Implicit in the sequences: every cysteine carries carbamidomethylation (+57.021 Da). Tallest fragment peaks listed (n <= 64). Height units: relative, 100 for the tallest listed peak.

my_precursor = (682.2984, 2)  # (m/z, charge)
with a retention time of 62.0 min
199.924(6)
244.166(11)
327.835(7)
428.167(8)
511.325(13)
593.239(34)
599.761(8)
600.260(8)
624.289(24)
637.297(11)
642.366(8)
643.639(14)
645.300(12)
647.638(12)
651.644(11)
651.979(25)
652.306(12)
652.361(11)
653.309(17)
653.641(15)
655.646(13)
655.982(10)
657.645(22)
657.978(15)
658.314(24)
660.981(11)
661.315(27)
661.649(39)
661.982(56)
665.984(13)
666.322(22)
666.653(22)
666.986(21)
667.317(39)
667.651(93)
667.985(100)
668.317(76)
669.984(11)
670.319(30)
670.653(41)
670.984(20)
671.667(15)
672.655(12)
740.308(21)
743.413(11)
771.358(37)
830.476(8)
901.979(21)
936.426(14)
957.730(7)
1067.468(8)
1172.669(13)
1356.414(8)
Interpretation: FMQGEFPVMMF, probability 75%; none of these, probability 25%
Fragment annotation: 771.358 y6+ | 593.239 b5+ | 624.289 y5+ | 740.308 b6+ | 936.426 b8+ | 428.167 y3+ | 1067.468 b9+

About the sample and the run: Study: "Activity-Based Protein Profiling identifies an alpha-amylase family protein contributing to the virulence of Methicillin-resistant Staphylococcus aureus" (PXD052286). In terms of species, the sample is from Staphylococcus aureus. The sample: strain: USA300 JE2; material: cells; medium: tryptic soy agar with 100 mM MgCl2; time: 24 h growth; extract: streptavidin enrichment of probe-labelled proteins. Protein cleavage by trypsin. Tandem mass spectra were obtained on LTQ Orbitrap by means of CID fragmentation.